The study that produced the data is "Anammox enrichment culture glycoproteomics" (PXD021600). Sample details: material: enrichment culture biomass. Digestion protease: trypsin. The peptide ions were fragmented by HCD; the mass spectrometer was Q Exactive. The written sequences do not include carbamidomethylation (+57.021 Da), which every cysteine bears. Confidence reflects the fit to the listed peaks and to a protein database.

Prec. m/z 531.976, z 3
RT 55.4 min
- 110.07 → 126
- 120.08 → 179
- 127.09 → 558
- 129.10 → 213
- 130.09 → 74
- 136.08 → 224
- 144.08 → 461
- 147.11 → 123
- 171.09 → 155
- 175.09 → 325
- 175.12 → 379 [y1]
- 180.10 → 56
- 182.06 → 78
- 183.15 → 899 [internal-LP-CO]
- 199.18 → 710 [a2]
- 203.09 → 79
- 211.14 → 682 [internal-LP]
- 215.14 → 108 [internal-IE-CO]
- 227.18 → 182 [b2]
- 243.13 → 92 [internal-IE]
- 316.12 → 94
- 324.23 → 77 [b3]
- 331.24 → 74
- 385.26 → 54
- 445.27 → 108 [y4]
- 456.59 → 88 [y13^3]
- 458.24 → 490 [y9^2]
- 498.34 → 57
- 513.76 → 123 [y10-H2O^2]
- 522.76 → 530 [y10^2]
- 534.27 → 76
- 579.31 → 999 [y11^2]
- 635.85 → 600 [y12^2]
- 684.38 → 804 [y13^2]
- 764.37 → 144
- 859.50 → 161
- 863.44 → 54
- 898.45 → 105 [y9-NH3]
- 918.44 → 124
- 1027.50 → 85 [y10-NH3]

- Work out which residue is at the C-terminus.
  R = arginine.

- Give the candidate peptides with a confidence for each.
  1. LLPLIEGGVQEGGRR	0.99